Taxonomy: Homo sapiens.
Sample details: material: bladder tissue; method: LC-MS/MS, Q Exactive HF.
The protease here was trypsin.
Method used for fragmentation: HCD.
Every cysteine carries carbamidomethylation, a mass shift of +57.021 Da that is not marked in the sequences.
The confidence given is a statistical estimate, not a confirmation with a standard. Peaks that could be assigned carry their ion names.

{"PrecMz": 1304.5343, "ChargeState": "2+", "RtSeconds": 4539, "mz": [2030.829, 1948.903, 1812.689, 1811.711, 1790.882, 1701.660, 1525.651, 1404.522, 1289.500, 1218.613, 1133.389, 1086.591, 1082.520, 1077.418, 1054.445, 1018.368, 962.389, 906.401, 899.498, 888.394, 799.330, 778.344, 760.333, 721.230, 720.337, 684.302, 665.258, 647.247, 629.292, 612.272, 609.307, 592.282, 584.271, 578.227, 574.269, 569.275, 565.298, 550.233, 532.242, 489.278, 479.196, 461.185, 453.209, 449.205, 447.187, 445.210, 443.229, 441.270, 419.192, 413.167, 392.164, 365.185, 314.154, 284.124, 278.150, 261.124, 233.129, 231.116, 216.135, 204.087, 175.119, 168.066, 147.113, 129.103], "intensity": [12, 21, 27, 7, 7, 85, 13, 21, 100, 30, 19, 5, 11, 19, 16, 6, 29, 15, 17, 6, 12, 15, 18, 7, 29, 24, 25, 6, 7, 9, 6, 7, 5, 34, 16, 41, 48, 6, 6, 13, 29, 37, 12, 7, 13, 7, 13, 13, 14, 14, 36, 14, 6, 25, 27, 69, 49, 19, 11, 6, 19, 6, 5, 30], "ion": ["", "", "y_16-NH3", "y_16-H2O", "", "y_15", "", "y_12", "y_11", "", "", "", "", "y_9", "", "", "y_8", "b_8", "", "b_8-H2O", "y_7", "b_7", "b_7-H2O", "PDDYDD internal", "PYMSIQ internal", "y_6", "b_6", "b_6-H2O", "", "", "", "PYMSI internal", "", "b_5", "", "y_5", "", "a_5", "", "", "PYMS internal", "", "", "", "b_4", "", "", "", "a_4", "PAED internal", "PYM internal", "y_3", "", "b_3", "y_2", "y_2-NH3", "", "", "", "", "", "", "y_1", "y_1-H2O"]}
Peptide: GEPYMSIQPAEDPDDYDDGFSMK via the M+1 peak, fairly confident
PTMs: none
Elemental formula: C112H159N25O43S2
Backbone bonds with an ion: 16 of 22
Source protein: SWI/SNF-related matrix-associated actin-dependent regulator of chromatin subfamily E member 1 (SMARCE1, Q969G3)
Location: 167-189
Precursor neutral mass: 2607.054 Da (M+1 peak)
Stretches of unproven order: G1-P3, P9-E11, P13-D14, G19-F20